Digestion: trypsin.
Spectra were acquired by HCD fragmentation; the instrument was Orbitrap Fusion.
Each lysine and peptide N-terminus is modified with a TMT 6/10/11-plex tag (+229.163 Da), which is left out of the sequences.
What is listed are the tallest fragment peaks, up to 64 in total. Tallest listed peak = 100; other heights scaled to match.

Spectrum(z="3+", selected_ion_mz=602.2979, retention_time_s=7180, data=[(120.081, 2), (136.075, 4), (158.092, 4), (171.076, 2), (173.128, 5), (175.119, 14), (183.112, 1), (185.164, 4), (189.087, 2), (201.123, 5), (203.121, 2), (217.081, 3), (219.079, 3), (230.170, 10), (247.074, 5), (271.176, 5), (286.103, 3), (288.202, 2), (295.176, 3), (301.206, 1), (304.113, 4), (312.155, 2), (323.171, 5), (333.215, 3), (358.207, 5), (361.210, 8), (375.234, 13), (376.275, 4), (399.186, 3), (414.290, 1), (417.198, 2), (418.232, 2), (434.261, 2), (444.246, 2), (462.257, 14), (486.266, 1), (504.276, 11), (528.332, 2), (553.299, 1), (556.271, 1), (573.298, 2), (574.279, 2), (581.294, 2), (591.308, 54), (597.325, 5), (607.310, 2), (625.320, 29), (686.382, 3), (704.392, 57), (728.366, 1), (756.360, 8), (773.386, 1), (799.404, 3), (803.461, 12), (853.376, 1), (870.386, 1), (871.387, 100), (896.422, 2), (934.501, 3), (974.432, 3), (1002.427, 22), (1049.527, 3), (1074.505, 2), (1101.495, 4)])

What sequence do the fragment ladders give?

Taking the precursor at m/z 602.2979 with its charge of 3+, we get a neutral mass of 1803.872 Da.

Beginning at water plus a proton (19.018), read the y ions from the C-terminus:
y1 175.119: +156.101 = R
y2 288.202: +113.083 = L/I
y3 375.234: +87.032 = S
y4 504.276: +129.042 = E
y5 591.308: +87.032 = S
y6 704.392: +113.084 = L/I
y7 803.461: +99.069 = V
y8 934.501: +131.040 = M
y9 1049.527: +115.026 = D
From the last y ion to the whole peptide (MH+): 755.35 = an unresolved gap

b series, N-terminal residue first, counted from a proton (1.007):
b1 361.210: +360.203 = M with the terminal +229.16
b2 462.257: +101.047 = T
b3 625.320: +163.063 = Y
b4 756.360: +131.040 = M
b5 871.387: +115.027 = D
b6 1002.427: +131.040 = M
b7 1101.495: +99.068 = V

The matched peptide reads MTYMDMVISESLR and has a calculated mass of 1803.877 Da. These steps cannot tell L from I.

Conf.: 99%
Fragment matches: b5 871.387; y6 704.392; y5 591.308; b3 625.320; b6 1002.427; b2 462.257; y1 175.119; y3 375.234; y7 803.461; y4 504.276; tag ion 230.170; b1 361.210; b4 756.360; int MD 247.074; y3-NH3 358.207; a3 597.325; int IS-CO 173.128; int IS 201.123; y2-NH3 271.176; b7 1101.495; int SES 304.113; y1-NH3 158.092; imm(Y) 136.075; y6-H2O 686.382; a1 333.215; y8 934.501; int SE 217.081; a6 974.432; int SES-H2O 286.103; y9 1049.527; int MD-CO 219.079; b3-H2O 607.310; y5-H2O 573.298; y5-NH3 574.279; y2 288.202; a2 434.261; int ISES 417.198; b2-H2O 444.246; int SE-CO 189.087; int IS-H2O 183.112; a4 728.366; b5-H2O 853.376; y4-H2O 486.266